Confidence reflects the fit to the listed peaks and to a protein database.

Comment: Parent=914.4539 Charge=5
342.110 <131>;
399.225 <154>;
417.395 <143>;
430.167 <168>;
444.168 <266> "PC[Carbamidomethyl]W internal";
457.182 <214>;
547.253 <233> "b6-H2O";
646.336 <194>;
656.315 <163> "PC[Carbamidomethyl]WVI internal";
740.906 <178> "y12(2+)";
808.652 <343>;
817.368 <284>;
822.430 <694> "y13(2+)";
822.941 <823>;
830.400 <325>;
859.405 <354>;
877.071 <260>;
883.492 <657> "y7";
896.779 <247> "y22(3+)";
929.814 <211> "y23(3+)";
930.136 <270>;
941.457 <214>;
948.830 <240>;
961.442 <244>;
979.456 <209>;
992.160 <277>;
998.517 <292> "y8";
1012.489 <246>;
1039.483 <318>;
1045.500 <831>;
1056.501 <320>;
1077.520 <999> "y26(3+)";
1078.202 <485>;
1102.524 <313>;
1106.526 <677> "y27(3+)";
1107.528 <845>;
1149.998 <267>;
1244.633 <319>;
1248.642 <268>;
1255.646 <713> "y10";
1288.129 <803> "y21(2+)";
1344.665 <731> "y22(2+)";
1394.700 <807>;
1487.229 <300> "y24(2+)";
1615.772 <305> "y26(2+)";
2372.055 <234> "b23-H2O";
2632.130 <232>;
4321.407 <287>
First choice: GGSVTYVC[Carbamidomethyl]GGSLISPC[Carbamidomethyl]WVISATHC[Carbamidomethyl]FIDYPKKEDYIVYLGR
P(correct): 90%
Chemical formula: C207H311N51O60S3
Monoisotopic mass: 4567.2015 Da
Mass error: +6.9 ppm
Explained intensity: 43%
Bond coverage: 11 of 39
From protein: Urokinase-type plasminogen activator (PLAU, P00749)
Position in protein: 202-241
Protein's organism: Homo sapiens
Residues whose order the peaks leave open: G1-I13, P15-C16, S20-D27, P29-K30, K31-E32, Y34-R40

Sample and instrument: The sample was obtained from Homo sapiens. Sample details: material: urine; method: MStern blot, Q Exactive, 75 min gradient, DDA. Proteins were proteolysed with trypsin. Fragmentation method: HCD.